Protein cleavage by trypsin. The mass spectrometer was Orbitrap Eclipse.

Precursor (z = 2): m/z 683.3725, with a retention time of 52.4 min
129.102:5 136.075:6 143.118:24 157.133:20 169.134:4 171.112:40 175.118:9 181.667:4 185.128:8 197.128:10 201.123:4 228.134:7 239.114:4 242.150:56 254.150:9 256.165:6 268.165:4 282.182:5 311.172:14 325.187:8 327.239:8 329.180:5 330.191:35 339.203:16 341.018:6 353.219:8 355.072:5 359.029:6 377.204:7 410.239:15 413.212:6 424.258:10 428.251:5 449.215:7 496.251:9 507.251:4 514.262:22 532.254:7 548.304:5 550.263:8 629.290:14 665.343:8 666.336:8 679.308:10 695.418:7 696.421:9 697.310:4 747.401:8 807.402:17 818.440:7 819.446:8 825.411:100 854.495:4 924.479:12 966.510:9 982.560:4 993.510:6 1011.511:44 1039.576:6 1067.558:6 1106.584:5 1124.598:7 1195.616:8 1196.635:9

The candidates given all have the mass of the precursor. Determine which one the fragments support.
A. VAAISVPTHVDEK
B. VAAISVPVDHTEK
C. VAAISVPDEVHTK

Pick B, VAAISVPVDHTEK. b and y ions matched in the spectrum: 8 for A, 10 for B and 8 for C.

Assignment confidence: 0.99
Peaks accounted for: 129.102 y1-H2O; 143.118 a2; 157.133 AI-CO internal; 169.134 VP-CO internal; 171.112 b2; 185.128 AI internal; 197.128 VP internal; 201.123 IS internal; 239.114 HT internal; 242.150 b3; 256.165 AAI internal; 377.204 y3; 413.212 y7++; 424.258 b5-H2O; 449.215 PVDH internal; 496.251 y4-H2O; 514.262 y4; 550.263 PVDHT internal; 629.290 y5; 679.308 PVDHTE internal; 807.402 y7-H2O; 825.411 y7; 924.479 y8; 993.510 y9-H2O; 1011.511 y9; 1106.584 y10-H2O; 1124.598 y10